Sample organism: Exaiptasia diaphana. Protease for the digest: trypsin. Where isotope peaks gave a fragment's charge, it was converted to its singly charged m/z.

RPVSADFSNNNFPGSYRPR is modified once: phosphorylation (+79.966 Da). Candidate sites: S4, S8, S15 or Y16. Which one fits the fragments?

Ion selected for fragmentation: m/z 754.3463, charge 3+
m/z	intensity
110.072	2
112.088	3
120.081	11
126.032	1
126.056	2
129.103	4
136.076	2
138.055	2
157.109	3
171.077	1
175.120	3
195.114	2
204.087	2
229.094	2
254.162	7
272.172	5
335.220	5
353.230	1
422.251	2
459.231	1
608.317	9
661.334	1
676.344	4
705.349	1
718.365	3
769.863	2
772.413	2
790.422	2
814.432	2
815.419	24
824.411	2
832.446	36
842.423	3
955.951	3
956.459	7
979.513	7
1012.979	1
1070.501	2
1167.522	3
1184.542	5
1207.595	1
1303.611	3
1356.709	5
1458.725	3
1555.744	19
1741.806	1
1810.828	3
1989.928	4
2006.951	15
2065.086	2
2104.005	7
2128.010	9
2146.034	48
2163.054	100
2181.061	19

Ion evidence (y13 at 1555.744 and y15 at 1741.806) fits S4, not S8. On the basis of y7 at 832.446, y8 at 979.513 and y13 at 1555.744, the site that fits is S4, not S15. y7 at 832.446, y8 at 979.513 and y13 at 1555.744: consistent with S4, not with Y16. The modification sits at S4, so the peptide is RPVS[Phospho]ADFSNNNFPGSYRPR.

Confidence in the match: confident, 99%
Interpreted peaks: 112.088: imm(R-NH3) | 120.081: imm(F) | 136.076: imm(Y) | 157.109: y1-H2O | 175.120: y1 | 229.094: int(NN) | 254.162: b2 | 272.172: y2 | 335.220: b3-H2O | 353.230: b3 | 422.251: b4-H3PO4 | 608.317: b6-H3PO4 | 718.365: y6-NH3 | 769.863: y13-NH3++ | 814.432: y7-H2O | 815.419: y7-NH3 | 832.446: y7 | 842.423: b8-H3PO4 | 956.459: b9-H3PO4 | 979.513: y8 | 1070.501: b10-H3PO4 | 1184.542: b11-H3PO4 | 1207.595: y10 | 1555.744: y13 | 1741.806: y15 | 1810.828: y16-H3PO4 | 2006.951: y18-H3PO4